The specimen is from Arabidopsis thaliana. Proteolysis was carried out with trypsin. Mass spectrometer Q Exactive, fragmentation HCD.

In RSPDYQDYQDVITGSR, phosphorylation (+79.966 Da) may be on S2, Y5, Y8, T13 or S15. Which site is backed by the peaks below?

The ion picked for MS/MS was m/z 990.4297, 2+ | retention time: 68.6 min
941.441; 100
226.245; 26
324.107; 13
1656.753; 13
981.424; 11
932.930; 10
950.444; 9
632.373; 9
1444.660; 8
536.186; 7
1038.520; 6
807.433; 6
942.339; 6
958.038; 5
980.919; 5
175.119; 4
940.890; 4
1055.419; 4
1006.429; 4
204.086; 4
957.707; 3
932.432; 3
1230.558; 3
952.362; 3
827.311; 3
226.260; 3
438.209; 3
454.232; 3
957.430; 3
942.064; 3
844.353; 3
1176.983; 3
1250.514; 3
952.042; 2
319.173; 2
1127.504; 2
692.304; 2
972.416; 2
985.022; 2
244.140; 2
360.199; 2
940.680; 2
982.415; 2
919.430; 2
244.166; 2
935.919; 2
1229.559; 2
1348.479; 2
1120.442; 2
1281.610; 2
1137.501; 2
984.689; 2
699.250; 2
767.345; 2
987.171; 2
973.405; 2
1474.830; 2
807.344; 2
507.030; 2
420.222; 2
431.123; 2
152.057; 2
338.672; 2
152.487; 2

The residue carrying it is S2: RS[Phospho]PDYQDYQDVITGSR. The evidence from b2 at 324.107, y12 at 1444.660 and y14 at 1656.753 fits S2 and not Y5. Localization to S2 is in line with b2 at 324.107, y12 at 1444.660 and y14 at 1656.753; localization to Y8 is not. Agreement with b2 at 324.107, y6 at 632.373 and y14 at 1656.753 is found for S2 but not for T13.

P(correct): 0.99
What each peak is: 175.119 = y1 | 319.173 = y3 | 420.222 = y4 | 632.373 = y6 | 1038.520 = y9 | 1281.610 = y11 | 1444.660 = y12 | 1656.753 = y14 | 324.107 = b2 | 536.186 = b4 | 699.250 = b5 | 827.311 = b6 | 942.339 = b7 | 1348.479 = b10 | 244.140 = y2-H2O | 438.209 = b4-H3PO4 | 844.353 = b7-H3PO4 | 1250.514 = b10-H3PO4 | 941.441 = precursor-H3PO4++ | 981.424 = precursor-H2O++